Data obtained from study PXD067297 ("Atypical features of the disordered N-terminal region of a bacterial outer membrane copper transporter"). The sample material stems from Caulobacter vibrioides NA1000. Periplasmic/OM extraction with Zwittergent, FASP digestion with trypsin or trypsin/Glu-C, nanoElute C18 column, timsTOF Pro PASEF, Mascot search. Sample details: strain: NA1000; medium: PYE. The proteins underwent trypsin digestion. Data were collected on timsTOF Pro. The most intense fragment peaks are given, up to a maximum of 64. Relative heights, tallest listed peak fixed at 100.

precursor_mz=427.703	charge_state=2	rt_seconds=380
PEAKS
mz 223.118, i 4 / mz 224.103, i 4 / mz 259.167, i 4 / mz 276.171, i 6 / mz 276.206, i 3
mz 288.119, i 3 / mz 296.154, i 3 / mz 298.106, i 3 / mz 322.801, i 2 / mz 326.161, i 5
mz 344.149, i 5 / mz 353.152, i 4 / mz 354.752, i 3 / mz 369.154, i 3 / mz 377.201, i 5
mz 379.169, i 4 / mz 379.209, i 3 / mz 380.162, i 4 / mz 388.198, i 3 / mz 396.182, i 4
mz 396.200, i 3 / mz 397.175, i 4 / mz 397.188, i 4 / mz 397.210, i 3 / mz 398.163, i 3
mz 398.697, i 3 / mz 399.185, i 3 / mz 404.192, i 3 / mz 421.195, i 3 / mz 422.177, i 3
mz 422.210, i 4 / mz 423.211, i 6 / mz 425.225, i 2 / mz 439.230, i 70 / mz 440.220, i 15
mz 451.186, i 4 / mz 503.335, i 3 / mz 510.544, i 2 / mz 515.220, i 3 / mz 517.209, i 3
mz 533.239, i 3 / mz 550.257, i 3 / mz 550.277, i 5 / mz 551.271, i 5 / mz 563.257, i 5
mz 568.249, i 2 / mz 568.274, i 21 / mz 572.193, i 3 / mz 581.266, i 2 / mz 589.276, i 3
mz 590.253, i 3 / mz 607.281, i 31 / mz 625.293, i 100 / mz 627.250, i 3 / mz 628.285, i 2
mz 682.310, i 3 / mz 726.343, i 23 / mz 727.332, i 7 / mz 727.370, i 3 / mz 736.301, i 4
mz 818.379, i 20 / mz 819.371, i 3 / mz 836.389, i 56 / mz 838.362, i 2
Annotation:
276.17 y(2)
288.12 int TGE
398.16 b(4)-H2O
422.21 y(3)-NH3
439.23 y(3)
451.19 int TGEY
550.26 y(4)-H2O
568.27 y(4)
607.28 y(5)-H2O
625.29 y(5)
726.34 y(6)
Proposed peptide: QTGEYTR - 99%
Mods: none; Elemental formula: C35H55N11O14; Calculated monoisotopic mass: 853.3930 Da; Bonds covered: 5 of 6; Taxon: Caulobacter vibrioides; Neutral mass: 853.391 Da; Order taken from the database: T6-R7